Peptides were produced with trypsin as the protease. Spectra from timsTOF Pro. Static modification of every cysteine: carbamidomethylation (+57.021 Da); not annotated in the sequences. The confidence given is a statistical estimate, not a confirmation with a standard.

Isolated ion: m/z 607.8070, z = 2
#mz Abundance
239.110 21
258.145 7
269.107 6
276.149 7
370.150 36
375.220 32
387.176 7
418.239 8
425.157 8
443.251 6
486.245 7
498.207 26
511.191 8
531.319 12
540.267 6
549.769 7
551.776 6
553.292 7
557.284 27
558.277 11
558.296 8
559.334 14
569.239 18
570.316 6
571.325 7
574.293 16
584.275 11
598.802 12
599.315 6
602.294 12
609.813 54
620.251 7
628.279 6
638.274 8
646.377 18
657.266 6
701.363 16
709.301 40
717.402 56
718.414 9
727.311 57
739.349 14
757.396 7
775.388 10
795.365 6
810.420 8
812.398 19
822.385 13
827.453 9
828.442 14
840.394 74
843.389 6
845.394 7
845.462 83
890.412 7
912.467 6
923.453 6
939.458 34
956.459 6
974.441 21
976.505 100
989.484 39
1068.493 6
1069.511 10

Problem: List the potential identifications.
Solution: THMQASALVEK - 0.99

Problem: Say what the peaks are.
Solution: 239.110 is b2, 258.145 is y2-H2O, 276.149 is y2, 370.150 is b3, 375.220 is y3, 498.207 is b4, 557.284 is y10^2, 559.334 is y5, 569.239 is b5, 598.802 is prec-H2O^2, 646.377 is y6, 709.301 is b7-H2O, 717.402 is y7, 727.311 is b7, 812.398 is a8, 822.385 is b8-H2O, 827.453 is y8-H2O, 828.442 is y8-NH3, 840.394 is b8, 845.462 is y8, 939.458 is b9, 976.505 is y9, 1068.493 is b10

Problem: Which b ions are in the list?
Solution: b2, b3, b4, b5, b7, b8, b9 and b10.

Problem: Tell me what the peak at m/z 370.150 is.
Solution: m/z 370.150 is b3: the first 3 residues (THM), charge 1+.

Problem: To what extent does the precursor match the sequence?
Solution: Using the theoretical m/z of 607.8135, one obtains an error of -10.7 ppm.

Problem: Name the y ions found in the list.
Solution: y2, y3, y5, y6, y7, y8, y9 and y10.